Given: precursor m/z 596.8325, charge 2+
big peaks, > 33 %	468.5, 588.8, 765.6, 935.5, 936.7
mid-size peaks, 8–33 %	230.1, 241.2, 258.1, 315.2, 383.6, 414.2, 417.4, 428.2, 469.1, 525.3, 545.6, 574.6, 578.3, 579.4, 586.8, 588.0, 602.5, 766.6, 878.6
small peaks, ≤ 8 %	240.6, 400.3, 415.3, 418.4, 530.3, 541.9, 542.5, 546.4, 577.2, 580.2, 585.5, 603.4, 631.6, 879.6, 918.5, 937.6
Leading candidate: [Carbamidomethyl]-SLGLYGKNQR
Certainty: 75%
Also possible: none of these (25%)
Measured neutral mass: 1191.650 Da
Peak annotations:
- 230.1: a2
- 258.1: b2
- 315.2: b3
- 383.6: y6(2+)
- 417.4: y3
- 418.4: y3 M+1
- 428.2: b4
- 468.5: y8(2+)
- 525.3: y9(2+)
- 545.6: y4
- 546.4: y4 M+1
- 585.5: y5-NH3
- 588.0: prec-H2O(2+)
- 588.8: prec-NH3(2+)
- 602.5: y5
- 603.4: y5 M+1
- 765.6: y6
- 766.6: y6 M+1
- 878.6: y7
- 879.6: y7 M+1
- 918.5: y8-NH3
- 935.5: y8
- 936.7: y8 M+1

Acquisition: The analysed material came from Mus musculus. Sample details: run type: fraction series; material: bone marrow-derived macrophage conditioned medium; medium: serum-free medium; time: 24 hours culture; extract: SDS-PAGE gel slices, in-gel trypsin digest. The digest was prepared with trypsin. These spectra were measured on LTQ Orbitrap. Fragment tolerance: 0.5 m/z.